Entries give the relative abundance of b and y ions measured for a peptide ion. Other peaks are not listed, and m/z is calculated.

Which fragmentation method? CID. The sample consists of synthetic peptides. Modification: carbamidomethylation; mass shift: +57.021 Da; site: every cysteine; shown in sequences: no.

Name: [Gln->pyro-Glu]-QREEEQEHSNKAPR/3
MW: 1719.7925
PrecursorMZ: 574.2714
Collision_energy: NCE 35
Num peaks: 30
175.119 2 y1
268.140 5 b2
272.172 9 y2
328.138 2 b5++
336.693 6 y6++
343.209 16 y3
397.183 14 b3
405.222 36 y7++
456.688 1 b7++
469.744 4 y8++
471.304 14 y4
525.218 56 b8++
526.226 14 b4
533.773 15 y9++
568.734 100 b9++
585.347 23 y5
598.294 7 y10++
625.755 11 b10++
655.268 28 b5
662.816 5 y11++
672.379 60 y6
689.803 13 b11++
725.321 4 b12++
727.337 10 y12++
773.848 2 b13++
783.327 19 b6
809.438 10 y7
912.369 50 b7
938.480 2 y8
1049.428 5 b8

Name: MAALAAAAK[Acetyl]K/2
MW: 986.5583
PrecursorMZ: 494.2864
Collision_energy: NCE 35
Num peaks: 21
147.113 4 y1
203.085 12 b2
274.122 31 b3
317.218 24 y2
357.729 3 y7++
387.206 40 b4
388.255 42 y3
393.248 4 y8++
421.234 1 b9++
428.766 3 y9++
458.243 49 b5
459.293 52 y4
529.280 32 b6
530.330 83 y5
600.317 27 b7
601.367 100 y6
671.354 16 b8
714.451 23 y7
785.488 31 y8
841.460 21 b9
856.525 5 y9

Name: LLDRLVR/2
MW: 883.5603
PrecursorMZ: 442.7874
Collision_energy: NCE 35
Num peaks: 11
175.119 33 y1
227.175 3 b2
272.190 100 y4++
274.187 7 y2
329.703 10 y5++
342.202 7 b3
386.245 7 y6++
387.271 10 y3
498.303 7 b4
611.388 7 b5
710.456 50 b6

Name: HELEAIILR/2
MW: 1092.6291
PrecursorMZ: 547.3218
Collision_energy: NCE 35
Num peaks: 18
175.119 7 y1
267.109 44 b2
288.203 4 y2
290.640 1 b5++
380.193 6 b3
401.287 8 y3
460.266 3 b8++
478.792 2 y8++
509.235 17 b4
514.371 11 y4
580.273 4 b5
585.408 18 y5
693.357 7 b6
714.451 28 y6
806.441 6 b7
827.535 100 y7
919.525 6 b8
956.578 36 y8

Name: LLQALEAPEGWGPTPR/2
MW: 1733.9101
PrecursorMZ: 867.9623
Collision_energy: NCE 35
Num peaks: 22
272.172 2 y2
355.234 2 b3
426.271 5 b4
470.272 5 y4
498.749 5 y9++
527.294 26 y5
539.355 9 b5
668.398 16 b6
713.373 4 y6
739.435 40 b7
754.878 6 y14++
770.394 6 y7
965.530 4 b9
996.490 100 y9
1022.552 2 b10
1067.527 44 y10
1196.569 31 y11
1208.631 23 b11
1265.652 4 b12
1309.654 8 y12
1380.691 4 y13
1463.753 4 b14

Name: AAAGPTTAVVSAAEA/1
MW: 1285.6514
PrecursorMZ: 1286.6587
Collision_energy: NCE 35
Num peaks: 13
570.288 3 b7
641.325 6 b8
740.394 16 b9
818.425 1 y9
839.462 30 b10
926.494 23 b11
997.531 37 b12
1016.526 2 y11
1068.568 54 b13
1073.547 8 y12
1144.584 8 y13
1197.611 100 b14
1215.622 41 y14